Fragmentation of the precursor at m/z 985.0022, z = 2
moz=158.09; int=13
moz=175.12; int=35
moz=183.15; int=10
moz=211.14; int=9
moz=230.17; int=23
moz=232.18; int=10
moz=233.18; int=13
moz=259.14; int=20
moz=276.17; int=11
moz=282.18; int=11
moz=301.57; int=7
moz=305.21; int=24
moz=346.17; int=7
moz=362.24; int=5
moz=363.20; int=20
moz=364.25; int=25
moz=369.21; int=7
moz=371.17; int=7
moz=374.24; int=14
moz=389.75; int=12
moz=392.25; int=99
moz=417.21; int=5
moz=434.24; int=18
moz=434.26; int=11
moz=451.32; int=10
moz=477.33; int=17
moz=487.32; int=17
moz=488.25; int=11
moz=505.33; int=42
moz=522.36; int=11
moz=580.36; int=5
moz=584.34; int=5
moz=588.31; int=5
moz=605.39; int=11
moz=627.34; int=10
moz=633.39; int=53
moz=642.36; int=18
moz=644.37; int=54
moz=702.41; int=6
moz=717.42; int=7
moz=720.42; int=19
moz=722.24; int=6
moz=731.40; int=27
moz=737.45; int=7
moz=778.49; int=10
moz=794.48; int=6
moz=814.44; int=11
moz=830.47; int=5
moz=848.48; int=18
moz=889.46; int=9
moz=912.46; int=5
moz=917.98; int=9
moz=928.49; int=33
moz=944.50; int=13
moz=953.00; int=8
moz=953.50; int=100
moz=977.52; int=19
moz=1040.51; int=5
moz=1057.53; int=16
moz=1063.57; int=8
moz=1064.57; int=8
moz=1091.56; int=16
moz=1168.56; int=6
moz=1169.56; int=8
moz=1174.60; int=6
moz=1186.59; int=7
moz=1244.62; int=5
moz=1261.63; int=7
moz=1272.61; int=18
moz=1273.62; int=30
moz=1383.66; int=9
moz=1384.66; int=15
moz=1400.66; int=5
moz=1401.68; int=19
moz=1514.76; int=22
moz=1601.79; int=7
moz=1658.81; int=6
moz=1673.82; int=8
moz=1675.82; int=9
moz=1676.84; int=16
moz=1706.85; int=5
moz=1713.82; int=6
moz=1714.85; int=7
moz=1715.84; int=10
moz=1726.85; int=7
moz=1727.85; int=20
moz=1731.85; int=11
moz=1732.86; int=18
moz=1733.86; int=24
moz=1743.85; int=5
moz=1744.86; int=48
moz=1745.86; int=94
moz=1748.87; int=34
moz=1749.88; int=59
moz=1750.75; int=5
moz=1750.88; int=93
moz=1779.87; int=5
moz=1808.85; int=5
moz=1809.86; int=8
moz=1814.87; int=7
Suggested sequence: [+304.2071]-SLQSQENM[+15.9949]SPLASTR
Certainty: 99%
Monoisotopic mass: 1967.9907 Da; Explained intensity: 42%; Source protein: Endonuclease domain containing 1 (Endod1, D3ZIP8); Residues: 294-308
Matched peaks:
mz,ion
158.09,y1-NH3
175.12,y1
259.14,y2-NH3
276.17,y2
282.18,internal PLA
305.21,whole tag
346.17,y3-NH3
363.20,y3
364.25,a1
369.21,internal SPLA
392.25,b1
417.21,y4-NH3
434.24,y4
477.33,a2
487.32,b2-H2O
505.33,b2
605.39,a3
627.34,y6-NH3
633.39,b3
644.37,y6
702.41,b4-H2O
720.42,b4
731.40,y7
814.44,y8-CH4SO
830.47,b5-H2O
848.48,b5
928.49,y9-CH4SO
953.00,precursor-CH4SO^2
977.52,b6
1057.53,y10-CH4SO
1063.57,a7
1064.57,a7 13C
1091.56,b7
1174.60,b8-CH4SO
1261.63,b9-CH4SO
1272.61,y12-CH4SO
1675.82,b13-H2O

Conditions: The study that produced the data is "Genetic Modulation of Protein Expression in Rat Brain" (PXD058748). The material is from Rattus norvegicus. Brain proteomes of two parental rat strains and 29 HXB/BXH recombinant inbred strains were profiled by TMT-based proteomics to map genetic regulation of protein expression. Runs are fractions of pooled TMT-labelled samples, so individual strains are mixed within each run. Experimental condition: material: whole brain. Digestion of the proteins employed trypsin. The spectra come from Orbitrap Fusion, and fragmentation was by HCD.